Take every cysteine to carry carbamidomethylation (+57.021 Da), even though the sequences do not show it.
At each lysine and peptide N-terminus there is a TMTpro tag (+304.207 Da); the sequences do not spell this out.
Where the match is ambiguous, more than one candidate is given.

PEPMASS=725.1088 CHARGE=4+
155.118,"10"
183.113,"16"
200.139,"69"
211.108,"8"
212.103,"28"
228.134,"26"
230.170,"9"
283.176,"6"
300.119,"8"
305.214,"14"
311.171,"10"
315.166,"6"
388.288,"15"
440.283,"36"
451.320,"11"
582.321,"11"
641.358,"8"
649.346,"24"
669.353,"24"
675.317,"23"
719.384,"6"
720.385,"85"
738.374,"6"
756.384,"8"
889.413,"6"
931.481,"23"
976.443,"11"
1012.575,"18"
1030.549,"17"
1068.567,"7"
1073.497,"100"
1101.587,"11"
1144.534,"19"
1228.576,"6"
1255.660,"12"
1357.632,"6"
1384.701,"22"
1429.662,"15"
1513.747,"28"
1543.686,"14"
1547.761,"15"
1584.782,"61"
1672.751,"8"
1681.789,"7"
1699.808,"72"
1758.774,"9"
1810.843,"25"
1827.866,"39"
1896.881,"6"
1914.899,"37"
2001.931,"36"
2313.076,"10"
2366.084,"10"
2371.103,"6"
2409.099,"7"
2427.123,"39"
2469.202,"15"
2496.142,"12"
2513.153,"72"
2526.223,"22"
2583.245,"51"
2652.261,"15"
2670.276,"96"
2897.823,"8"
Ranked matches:
1. NLSGGYSSQDAEEQDREFEK, 0.99
Modified residues: only the fixed ones; Chemical formula: C110[13C]14H191N29[15N]4O46; Explained intensity: 28%; Bonds covered: 11 of 19; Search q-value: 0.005; From protein: Tankyrase 1 binding protein 1 (Tnks1bp1, D3ZF26); Position in protein: 901-920; Protein's organism: Rattus norvegicus; Precursor neutral mass: 2896.406 Da; Order taken from the database: N1-L2, S3-Y6, Q14-D15, R16-E19
Annotated peaks: cleaved tag (305.214); internal-LSGG (315.166); y1 (451.320); y5 (1012.575); y7 (1255.660); y8 (1384.701); y9 (1513.747); y10 (1584.782); y11-H2O (1681.789); y11 (1699.808); y12-NH3 (1810.843); y12 (1827.866); y13-H2O (1896.881); y13 (1914.899); y14 (2001.931); y18 (2366.084)

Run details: Species of origin: Rattus norvegicus. Sample conditions: material: hippocampus; time: young adult (8 weeks old at start); tmt mix: ethanol gavage and water gavage rats; fraction: 14. Enzymatic digestion was performed using trypsin. The mass spectrometer used for acquisition was Q Exactive HF.